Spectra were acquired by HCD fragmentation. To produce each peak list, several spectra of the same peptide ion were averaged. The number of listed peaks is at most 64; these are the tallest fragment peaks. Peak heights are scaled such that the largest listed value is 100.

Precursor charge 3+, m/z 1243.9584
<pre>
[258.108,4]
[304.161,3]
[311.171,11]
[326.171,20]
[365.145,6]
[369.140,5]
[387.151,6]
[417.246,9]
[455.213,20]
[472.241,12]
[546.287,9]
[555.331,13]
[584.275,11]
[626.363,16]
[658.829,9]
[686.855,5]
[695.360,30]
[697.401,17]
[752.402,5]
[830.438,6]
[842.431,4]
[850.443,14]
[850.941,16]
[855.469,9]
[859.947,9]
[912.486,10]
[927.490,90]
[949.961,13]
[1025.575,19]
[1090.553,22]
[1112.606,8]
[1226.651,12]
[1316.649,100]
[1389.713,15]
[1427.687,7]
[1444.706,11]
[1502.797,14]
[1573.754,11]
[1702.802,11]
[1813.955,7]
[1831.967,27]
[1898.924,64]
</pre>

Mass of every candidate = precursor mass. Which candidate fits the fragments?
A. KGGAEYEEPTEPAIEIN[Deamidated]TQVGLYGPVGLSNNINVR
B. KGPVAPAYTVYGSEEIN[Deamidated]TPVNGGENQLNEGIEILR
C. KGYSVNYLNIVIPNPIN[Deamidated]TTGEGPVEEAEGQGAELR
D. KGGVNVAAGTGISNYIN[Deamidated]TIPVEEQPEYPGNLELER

The answer is D.

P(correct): 99%
What each peak is:
y2: 304.161
y3: 417.246
y4: 546.287
y7: 830.438
y8: 927.490
y9: 1090.553
y11: 1316.649
y11 2+: 658.829
y12: 1444.706
y13: 1573.754
y14: 1702.802
y16: 1898.924
y16 2+: 949.961
b6: 555.331
b7: 626.363
b8: 697.401
b10: 855.469
b11: 912.486
b12: 1025.575
b13: 1112.606
b14: 1226.651
b15: 1389.713
b15 2+: 695.360
b16: 1502.797
b18 2+: 859.947
b19: 1831.967
y12-NH3: 1427.687
b18-H2O 2+: 850.941
b19-H2O: 1813.955
internal-EQ: 258.108
internal-PVE: 326.171
internal-SNY: 365.145
internal-EEQ-H2O: 369.140
internal-EEQ: 387.151
internal-PVEE: 455.213